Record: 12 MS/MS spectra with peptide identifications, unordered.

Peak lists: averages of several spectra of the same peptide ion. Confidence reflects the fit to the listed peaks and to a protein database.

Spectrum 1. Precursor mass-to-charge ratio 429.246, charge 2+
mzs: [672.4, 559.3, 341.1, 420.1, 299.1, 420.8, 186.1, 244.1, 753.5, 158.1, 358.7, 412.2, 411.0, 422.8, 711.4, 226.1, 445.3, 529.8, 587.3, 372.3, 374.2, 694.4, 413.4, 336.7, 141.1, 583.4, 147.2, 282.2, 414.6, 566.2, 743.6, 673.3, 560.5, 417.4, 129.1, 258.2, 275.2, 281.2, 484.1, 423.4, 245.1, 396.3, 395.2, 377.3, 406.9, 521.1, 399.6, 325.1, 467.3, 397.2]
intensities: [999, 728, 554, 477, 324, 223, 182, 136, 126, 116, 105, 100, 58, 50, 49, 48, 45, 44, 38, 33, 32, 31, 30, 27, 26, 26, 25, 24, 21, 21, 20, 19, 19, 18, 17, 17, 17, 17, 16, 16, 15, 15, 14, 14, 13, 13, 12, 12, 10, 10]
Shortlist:
* NAINAVQK (0.99)
Formula: C36H64N12O12
Backbone bonds with an ion: 7 of 7
Residues whose order the peaks leave open: none
Annotated peaks:
147.2,y1
275.2,y2
374.2,y3
445.3,y4
559.3,y5
672.4,y6
336.7,y6++
372.3,y7++
186.1,b2
299.1,b3
583.4,b6
711.4,b7
282.2,b3-NH3
566.2,b6-NH3
694.4,b7-NH3
158.1,a2
420.1,prec-H2O++
673.3,y6 13C

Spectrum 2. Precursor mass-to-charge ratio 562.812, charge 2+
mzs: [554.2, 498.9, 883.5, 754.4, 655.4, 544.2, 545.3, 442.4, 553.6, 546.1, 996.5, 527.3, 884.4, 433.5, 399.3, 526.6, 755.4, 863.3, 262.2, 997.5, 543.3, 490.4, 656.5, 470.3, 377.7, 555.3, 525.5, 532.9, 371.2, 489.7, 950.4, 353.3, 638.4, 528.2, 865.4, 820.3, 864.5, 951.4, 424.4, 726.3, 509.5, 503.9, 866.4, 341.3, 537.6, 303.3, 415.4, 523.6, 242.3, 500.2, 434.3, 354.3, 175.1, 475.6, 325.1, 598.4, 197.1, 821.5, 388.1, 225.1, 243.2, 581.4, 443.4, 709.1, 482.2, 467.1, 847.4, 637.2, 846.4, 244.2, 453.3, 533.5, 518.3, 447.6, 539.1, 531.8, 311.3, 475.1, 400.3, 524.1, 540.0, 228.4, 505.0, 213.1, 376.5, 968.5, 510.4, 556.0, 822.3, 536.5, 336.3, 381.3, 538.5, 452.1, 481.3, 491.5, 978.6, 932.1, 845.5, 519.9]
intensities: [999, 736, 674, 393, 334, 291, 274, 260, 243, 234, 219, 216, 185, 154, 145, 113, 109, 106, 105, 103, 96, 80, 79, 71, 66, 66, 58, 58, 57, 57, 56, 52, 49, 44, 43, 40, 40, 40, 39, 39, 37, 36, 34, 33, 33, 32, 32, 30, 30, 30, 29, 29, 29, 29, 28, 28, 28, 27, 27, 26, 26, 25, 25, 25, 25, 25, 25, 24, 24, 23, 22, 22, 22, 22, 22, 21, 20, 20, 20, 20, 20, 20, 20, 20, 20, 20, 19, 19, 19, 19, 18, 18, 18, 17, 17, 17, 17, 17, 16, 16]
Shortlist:
* KIEVQQHSR (0.99)
Formula: C47H81N17O15
Backbone bonds with an ion: 8 of 8
Residues whose order the peaks leave open: none
Annotated peaks:
175.1,y1
262.2,y2
399.3,y3
527.3,y4
655.4,y5
754.4,y6
883.5,y7
442.4,y7++
996.5,y8
498.9,y8++
242.3,b2
371.2,b3
470.3,b4
598.4,b5
225.1,b2-NH3
353.3,b3-H2O
453.3,b4-NH3
581.4,b5-NH3
845.5,b7-H2O
846.4,b7-NH3
554.2,prec-H2O++
400.3,y3 13C
528.2,y4 13C
656.5,y5 13C
755.4,y6 13C
884.4,y7 13C
997.5,y8 13C

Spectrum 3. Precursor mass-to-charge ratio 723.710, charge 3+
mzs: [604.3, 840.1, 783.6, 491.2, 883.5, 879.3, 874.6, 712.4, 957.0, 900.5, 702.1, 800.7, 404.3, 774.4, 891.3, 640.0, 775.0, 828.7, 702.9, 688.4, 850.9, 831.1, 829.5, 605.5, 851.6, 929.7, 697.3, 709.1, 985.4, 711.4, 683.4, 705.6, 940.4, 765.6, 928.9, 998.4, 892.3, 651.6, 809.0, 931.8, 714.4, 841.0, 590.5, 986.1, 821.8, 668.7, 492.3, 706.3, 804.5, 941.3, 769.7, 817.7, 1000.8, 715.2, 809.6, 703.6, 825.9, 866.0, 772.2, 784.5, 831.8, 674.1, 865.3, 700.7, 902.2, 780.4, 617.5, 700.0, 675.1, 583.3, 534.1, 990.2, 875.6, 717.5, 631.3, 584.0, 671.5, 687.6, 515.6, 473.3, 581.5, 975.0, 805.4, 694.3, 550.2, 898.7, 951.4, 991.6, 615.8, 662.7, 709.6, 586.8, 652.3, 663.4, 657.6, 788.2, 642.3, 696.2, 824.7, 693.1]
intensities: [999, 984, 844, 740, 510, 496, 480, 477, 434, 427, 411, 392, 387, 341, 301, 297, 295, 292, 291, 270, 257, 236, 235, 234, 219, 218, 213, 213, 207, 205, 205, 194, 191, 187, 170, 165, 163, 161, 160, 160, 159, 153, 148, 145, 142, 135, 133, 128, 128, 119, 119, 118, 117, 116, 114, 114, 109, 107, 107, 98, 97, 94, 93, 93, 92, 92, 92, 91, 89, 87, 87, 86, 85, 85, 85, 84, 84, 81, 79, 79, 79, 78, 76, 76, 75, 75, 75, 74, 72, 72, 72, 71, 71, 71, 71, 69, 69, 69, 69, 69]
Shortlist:
* IPHSVESTSQLVSSLISNDR (0.99)
Formula: C91H153N27O34
Backbone bonds with an ion: 8 of 19
Residues whose order the peaks leave open: I1-E6, S7-L11, N18-R20
Annotated peaks:
404.3,y3
491.2,y4
604.3,y5
717.5,y6
804.5,y7
891.3,y8
663.4,b6
590.5,b11++
640.0,b12++
683.4,b13++
783.6,b15++
840.1,b16++
883.5,b17++
473.3,y4-H2O
534.1,b10++ or b5
492.3,y4 13C
805.4,y7 13C
892.3,y8 13C

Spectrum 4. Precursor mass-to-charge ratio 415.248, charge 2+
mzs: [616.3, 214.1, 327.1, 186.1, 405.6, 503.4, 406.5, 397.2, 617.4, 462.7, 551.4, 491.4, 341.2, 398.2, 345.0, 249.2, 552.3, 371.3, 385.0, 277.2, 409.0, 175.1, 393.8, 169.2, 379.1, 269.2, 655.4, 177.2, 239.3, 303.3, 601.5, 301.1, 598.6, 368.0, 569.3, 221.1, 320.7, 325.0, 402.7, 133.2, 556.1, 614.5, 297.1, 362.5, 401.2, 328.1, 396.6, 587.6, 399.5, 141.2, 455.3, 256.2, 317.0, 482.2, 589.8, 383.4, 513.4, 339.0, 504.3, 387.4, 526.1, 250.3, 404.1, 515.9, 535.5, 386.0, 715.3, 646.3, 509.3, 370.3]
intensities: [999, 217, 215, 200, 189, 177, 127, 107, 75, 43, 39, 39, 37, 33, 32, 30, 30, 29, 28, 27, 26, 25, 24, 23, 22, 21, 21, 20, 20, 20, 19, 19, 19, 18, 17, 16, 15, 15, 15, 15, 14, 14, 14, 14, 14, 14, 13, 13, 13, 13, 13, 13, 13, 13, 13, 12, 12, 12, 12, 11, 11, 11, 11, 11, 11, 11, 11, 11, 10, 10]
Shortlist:
* NVLSLQR (0.95)
Formula: C35H64N12O11
Backbone bonds with an ion: 4 of 6
Residues whose order the peaks leave open: N1-V2, S4-L5
Annotated peaks:
175.1,y1
303.3,y2
503.4,y4
616.3,y5
214.1,b2
327.1,b3
655.4,b6
397.2,b4-NH3
186.1,a2
504.3,y4 13C
617.4,y5 13C

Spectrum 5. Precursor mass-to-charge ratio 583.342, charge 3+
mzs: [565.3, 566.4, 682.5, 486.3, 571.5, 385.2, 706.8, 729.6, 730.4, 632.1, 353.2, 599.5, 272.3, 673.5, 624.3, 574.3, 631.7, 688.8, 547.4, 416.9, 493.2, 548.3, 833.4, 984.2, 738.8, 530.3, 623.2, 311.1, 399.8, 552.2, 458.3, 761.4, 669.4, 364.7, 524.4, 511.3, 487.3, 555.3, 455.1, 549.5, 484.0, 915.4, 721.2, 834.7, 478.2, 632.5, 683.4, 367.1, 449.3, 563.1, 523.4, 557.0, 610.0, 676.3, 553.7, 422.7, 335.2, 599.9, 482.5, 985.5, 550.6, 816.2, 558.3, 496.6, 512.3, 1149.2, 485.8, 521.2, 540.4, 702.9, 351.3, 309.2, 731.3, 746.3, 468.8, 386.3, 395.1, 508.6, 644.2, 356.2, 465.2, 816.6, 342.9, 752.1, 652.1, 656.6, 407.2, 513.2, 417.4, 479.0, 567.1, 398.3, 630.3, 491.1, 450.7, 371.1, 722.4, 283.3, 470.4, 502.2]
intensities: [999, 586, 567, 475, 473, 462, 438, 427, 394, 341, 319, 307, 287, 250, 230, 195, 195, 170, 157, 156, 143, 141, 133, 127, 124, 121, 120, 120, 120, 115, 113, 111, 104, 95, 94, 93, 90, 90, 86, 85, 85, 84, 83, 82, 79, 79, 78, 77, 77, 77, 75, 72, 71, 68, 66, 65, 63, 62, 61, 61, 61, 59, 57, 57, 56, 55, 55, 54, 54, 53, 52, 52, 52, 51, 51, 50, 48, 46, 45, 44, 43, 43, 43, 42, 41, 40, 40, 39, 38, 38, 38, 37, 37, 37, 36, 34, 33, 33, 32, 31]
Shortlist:
* QLISNLFVSFLTLPR (0.99)
Formula: C83H134N20O21
Backbone bonds with an ion: 6 of 14
Residues whose order the peaks leave open: Q1-L6, F7-V8, S9-F10, P14-R15
Annotated peaks:
272.3,y2
385.2,y3
486.3,y4
599.5,y5
833.4,y7
417.4,y7++
540.4,y9++
669.4,b6
915.4,b8
632.1,b11++
682.5,b12++
738.8,b13++
399.8,b7-H2O++
673.5,b12-H2O++
386.3,y3 13C
487.3,y4 13C

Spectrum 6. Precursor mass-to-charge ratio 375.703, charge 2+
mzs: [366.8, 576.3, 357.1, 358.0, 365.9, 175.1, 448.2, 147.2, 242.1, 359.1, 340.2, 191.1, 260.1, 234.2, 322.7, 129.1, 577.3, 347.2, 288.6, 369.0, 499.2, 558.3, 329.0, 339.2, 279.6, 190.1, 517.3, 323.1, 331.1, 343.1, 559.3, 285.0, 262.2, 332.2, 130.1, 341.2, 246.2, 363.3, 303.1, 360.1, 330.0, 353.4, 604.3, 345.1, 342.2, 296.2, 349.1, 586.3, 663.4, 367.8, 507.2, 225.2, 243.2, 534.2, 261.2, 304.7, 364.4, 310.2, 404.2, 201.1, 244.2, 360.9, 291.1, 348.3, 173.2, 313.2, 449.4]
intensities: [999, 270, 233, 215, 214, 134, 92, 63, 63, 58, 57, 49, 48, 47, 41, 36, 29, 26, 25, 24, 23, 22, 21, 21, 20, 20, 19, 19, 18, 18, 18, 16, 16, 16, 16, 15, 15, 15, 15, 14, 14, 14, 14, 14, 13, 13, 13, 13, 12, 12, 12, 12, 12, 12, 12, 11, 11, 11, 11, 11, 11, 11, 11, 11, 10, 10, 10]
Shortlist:
* SSQTLSK (0.99)
Formula: C30H55N9O13
Backbone bonds with an ion: 4 of 6
Residues whose order the peaks leave open: S6-K7
Annotated peaks:
234.2,y2
347.2,y3
448.2,y4
576.3,y5
288.6,y5++
175.1,b2
129.1,y1-H2O
558.3,y5-H2O
499.2,b5-H2O
366.8,prec-H2O++
449.4,y4 13C
577.3,y5 13C

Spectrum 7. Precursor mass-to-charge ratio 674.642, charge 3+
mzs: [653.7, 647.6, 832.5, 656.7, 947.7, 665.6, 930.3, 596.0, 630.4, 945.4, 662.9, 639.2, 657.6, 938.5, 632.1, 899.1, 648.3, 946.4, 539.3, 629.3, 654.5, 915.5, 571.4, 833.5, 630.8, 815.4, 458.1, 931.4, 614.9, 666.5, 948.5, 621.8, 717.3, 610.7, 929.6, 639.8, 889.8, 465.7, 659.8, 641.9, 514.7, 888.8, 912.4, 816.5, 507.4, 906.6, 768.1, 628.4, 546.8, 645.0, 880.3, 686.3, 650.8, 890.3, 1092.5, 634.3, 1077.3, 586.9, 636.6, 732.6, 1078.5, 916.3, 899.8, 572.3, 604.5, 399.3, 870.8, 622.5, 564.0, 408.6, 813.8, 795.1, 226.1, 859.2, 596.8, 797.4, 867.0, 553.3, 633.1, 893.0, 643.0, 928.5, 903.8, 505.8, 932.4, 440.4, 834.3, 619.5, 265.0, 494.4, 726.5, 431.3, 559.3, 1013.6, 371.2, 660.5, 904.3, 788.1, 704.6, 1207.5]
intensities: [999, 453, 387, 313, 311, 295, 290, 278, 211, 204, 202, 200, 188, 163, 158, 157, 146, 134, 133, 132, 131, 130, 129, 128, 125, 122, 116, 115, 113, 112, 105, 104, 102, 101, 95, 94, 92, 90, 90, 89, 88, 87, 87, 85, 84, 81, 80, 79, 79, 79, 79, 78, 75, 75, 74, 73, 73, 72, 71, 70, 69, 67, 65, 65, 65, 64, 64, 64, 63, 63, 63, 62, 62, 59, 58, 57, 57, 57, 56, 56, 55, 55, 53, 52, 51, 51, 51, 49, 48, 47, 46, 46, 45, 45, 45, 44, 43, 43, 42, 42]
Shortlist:
* KPGFESADIM(+15.99)DEDLSSHK (0.99)
Formula: C85H132N22O33S
Backbone bonds with an ion: 12 of 17
Residues whose order the peaks leave open: G3-E5, S6-A7, S16-K18
Annotated peaks:
371.2,y3
458.1,y4
571.4,y5
686.3,y6
815.4,y7
930.3,y8
465.7,y8++
539.3,y9++
653.7,y11++
899.1,y16++
947.7,y17++
632.1,y17+++
226.1,b2
559.3,b5
717.3,b7
832.5,b8
945.4,b9
1092.5,b10
546.8,b10++
1207.5,b11
604.5,b11++
726.5,b13++
553.3,y5-H2O
912.4,y8-H2O
628.4,b6-H2O
629.3,b6-NH3
659.8,b12-H2O++
929.6,b17-H2O++
938.5,b17++ or y17-H2O++
572.3,y5 13C
833.5,b8 13C
931.4,y8 13C
946.4,b9 13C

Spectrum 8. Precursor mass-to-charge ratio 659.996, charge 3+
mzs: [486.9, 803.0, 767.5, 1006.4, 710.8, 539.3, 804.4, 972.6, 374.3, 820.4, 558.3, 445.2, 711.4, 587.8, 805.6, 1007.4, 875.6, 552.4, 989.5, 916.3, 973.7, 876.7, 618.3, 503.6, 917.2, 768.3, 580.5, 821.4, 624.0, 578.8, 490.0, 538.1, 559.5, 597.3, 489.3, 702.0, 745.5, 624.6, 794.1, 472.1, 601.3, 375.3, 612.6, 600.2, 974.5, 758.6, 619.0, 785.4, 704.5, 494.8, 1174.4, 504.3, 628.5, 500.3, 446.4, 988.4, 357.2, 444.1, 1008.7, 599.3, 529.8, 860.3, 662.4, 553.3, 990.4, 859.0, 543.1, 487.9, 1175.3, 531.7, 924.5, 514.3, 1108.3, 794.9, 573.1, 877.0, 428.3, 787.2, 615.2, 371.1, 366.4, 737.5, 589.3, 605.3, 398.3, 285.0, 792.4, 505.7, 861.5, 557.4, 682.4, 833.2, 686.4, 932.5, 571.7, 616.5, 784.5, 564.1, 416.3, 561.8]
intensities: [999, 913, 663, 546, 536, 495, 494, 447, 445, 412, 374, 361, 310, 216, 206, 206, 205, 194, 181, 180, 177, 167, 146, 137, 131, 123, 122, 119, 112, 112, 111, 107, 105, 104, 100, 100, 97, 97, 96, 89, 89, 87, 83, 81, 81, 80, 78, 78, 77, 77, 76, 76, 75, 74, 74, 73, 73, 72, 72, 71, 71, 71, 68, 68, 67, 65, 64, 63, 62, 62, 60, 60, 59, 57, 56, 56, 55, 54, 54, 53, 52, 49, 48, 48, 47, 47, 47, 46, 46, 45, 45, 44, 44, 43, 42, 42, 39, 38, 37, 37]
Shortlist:
* QM(+15.99)NVESDWPAFVIANLK (0.99)
Formula: C89H136N22O27S
Backbone bonds with an ion: 9 of 16
Residues whose order the peaks leave open: Q1-V4, S6-D7, F11-V12, N15-K17
Annotated peaks:
374.3,y3
445.2,y4
558.3,y5
804.4,y7
875.6,y8
972.6,y9
486.9,y9++
745.5,y13++
489.3,b4
618.3,b5
820.4,b7
1006.4,b8
503.6,b8++
552.4,b9++
1174.4,b10
587.8,b10++
710.8,b12++
767.5,b13++
803.0,b14++
472.1,b4-NH3
600.2,b5-H2O
601.3,b5-NH3
578.8,b10-H2O++
702.0,b12-H2O++
758.6,b13-H2O++
794.1,b14-H2O++
375.3,y3 13C
446.4,y4 13C
805.6,y7 13C
821.4,b7 13C
973.7,y9 13C
1007.4,b8 13C
1175.3,b10 13C

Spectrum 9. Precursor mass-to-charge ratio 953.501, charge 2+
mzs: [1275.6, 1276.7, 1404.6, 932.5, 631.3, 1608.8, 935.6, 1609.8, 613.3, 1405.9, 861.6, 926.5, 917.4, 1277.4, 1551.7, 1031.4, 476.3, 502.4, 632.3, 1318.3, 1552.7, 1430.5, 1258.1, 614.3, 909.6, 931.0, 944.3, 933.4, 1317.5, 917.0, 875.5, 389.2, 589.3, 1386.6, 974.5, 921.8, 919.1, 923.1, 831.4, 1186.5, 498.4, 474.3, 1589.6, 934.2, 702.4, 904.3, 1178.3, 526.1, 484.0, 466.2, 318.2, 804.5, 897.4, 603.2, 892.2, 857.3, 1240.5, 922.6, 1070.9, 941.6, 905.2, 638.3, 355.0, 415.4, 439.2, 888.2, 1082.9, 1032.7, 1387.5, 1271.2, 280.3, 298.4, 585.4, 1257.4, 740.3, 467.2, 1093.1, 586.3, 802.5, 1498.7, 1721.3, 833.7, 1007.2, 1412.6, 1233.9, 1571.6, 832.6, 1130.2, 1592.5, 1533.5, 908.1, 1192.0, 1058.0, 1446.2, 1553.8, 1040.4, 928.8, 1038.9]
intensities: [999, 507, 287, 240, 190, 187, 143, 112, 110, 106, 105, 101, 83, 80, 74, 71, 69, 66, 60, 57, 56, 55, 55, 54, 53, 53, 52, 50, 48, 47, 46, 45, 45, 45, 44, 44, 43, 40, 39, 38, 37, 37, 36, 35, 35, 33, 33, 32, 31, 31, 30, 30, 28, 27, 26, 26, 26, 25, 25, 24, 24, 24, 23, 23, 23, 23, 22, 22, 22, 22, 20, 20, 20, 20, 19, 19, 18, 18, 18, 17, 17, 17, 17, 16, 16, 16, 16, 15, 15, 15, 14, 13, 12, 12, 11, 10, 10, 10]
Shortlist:
* SPIGFEPFVTEILSAGNK (0.99)
Formula: C88H136N20O27
Backbone bonds with an ion: 13 of 17
Residues whose order the peaks leave open: S1-P2, P7-F8, G16-K18
Annotated peaks:
318.2,y3
389.2,y4
476.3,y5
589.3,y6
702.4,y7
831.4,y8
932.5,y9
1031.4,y10
1275.6,y12
638.3,y12++
1404.6,y13
1551.7,y14
1608.8,y15
861.6,y16++
355.0,b4
502.4,b5
631.3,b6
875.5,b8
974.5,b9
1317.5,b12
1386.6,y13-H2O
280.3,b3-H2O
613.3,b6-H2O
857.3,b8-H2O
1186.5,b11-H2O
474.3,a5
603.2,a6
614.3,b6-H2O 13C
632.3,b6 13C
832.6,y8 13C
933.4,y9 13C
1276.7,y12 13C
1387.5,y13-H2O 13C
1552.7,y14 13C
1609.8,y15 13C

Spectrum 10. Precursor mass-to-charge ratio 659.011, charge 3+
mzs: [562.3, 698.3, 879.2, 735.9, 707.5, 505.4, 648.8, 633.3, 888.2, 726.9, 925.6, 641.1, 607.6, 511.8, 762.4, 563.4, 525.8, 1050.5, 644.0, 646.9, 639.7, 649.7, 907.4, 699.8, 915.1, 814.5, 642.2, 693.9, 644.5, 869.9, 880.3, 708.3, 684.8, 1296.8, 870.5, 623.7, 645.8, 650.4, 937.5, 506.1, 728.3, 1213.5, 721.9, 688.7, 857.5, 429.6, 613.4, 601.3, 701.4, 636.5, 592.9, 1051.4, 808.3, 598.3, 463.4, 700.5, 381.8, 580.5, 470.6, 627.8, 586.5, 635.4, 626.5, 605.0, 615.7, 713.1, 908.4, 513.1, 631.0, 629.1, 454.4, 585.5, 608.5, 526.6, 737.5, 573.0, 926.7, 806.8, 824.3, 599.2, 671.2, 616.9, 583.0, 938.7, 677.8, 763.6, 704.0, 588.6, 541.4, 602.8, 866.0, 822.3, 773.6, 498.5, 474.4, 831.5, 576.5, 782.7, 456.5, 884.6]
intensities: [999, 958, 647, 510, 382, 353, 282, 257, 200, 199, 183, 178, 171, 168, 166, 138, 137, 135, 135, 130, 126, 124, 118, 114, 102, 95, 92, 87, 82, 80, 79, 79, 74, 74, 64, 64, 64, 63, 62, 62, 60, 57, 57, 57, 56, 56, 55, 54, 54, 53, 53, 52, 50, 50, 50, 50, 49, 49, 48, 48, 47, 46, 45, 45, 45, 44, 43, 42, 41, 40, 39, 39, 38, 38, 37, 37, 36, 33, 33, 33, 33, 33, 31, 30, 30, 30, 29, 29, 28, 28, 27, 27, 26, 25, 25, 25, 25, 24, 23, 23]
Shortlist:
* SIEDLIHEIYTVGPNFK (0.99)
Formula: C91H139N21O28
Backbone bonds with an ion: 7 of 16
Residues whose order the peaks leave open: S1-I2, E3-E8, T11-V12, P14-F16
Annotated peaks:
505.4,y4
562.3,y5
762.4,y7
925.6,y8
888.2,y15++
937.5,b8
1050.5,b9
525.8,b9++
607.6,b10++
707.5,b12++
735.9,b13++
915.1,b16++
644.0,y11-H2O++
814.5,y14-H2O++
879.2,y15-H2O++
648.8,b11-H2O++
698.3,b12-H2O++
726.9,b13-H2O++
563.4,y5 13C
763.6,y7 13C
926.7,y8 13C
1051.4,b9 13C

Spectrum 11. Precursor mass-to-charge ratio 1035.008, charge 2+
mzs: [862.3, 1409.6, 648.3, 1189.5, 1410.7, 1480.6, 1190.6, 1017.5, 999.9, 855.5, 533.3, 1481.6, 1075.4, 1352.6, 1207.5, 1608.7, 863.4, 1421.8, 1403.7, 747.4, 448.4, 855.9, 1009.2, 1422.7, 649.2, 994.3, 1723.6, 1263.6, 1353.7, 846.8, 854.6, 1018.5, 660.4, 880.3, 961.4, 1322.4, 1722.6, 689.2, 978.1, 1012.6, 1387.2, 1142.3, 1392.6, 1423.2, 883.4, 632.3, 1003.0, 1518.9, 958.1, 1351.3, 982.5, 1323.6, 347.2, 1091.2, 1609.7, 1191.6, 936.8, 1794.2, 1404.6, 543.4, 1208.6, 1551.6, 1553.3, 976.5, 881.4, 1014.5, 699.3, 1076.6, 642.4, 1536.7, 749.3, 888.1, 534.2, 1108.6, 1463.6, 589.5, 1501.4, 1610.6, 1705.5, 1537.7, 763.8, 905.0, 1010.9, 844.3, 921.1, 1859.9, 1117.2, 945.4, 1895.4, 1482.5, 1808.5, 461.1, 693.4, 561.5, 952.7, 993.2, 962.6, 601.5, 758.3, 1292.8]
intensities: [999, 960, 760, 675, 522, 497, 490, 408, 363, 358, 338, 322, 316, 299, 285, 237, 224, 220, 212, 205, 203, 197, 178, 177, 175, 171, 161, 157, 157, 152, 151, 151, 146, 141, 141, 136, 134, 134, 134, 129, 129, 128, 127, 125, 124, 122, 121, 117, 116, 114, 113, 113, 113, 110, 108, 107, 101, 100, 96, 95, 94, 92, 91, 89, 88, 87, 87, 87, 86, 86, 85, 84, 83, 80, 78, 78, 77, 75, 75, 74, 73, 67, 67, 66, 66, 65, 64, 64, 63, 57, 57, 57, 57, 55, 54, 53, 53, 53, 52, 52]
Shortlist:
* LFVTGAAGYNNVDVDWATR (0.99)
Formula: C93H137N25O29
Backbone bonds with an ion: 15 of 18
Residues whose order the peaks leave open: L1-F2, A17-R19
Annotated peaks:
347.2,y3
533.3,y4
648.3,y5
747.4,y6
862.3,y7
961.4,y8
1075.4,y9
1189.5,y10
1352.6,y11
1409.6,y12
1480.6,y13
1551.6,y14
1608.7,y15
855.5,y16++
905.0,y17++
461.1,b4
660.4,b7
880.3,b9
1108.6,b11
1207.5,b12
1421.8,b14
1536.7,b15
844.3,y7-H2O
1392.6,y12-NH3
1463.6,y13-NH3
642.4,b7-H2O
699.3,b8-H2O
976.5,b10-H2O
1403.7,b14-H2O
632.3,a7
534.2,y4 13C
649.2,y5 13C
863.4,y7 13C
881.4,b9 13C
962.6,y8 13C
1076.6,y9 13C
1190.6,y10 13C
1208.6,b12 13C
1353.7,y11 13C
1410.7,y12 13C
1422.7,b14 13C
1481.6,y13 13C
1537.7,b15 13C
1609.7,y15 13C

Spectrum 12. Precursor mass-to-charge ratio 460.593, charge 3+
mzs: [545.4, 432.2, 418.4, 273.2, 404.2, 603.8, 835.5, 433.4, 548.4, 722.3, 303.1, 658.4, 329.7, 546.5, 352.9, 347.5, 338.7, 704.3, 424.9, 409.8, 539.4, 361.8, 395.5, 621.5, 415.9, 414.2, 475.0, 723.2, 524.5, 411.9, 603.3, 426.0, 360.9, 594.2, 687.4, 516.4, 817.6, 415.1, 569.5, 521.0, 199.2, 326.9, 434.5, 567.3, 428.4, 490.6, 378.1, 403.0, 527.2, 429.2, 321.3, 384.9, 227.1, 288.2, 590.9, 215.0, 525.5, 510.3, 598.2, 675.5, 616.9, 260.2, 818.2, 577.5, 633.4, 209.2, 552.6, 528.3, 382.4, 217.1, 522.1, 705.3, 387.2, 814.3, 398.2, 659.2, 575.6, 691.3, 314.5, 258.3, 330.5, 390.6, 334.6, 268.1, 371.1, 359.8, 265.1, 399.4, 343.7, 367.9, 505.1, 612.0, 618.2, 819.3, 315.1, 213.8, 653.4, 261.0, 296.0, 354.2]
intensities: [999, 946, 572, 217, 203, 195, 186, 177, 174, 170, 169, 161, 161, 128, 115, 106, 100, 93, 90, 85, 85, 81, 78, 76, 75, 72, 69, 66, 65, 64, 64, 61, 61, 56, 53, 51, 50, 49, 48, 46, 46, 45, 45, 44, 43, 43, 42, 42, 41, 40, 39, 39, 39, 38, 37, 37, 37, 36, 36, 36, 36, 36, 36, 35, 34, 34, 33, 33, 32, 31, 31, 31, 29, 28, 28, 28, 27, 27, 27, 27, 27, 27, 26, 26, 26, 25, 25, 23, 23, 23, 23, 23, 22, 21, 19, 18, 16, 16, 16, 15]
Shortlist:
* QHELTLLIEQR (0.99)
Formula: C60H102N18O19
Backbone bonds with an ion: 5 of 10
Residues whose order the peaks leave open: Q1-L6
Annotated peaks:
303.1,y2
432.2,y3
545.4,y4
273.2,y4++
658.4,y5
329.7,y5++
722.3,b6
361.8,b6++
835.5,b7
418.4,b7++
539.4,b9++
603.8,b10++
704.3,b6-H2O
352.9,b6-H2O++
433.4,y3 13C
546.5,y4 13C
705.3,b6-H2O 13C
723.2,b6 13C

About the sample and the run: The material is from Schizosaccharomyces pombe. Which fragmentation method? CID. Low-resolution MS/MS; allow 0.5 m/z on fragment masses.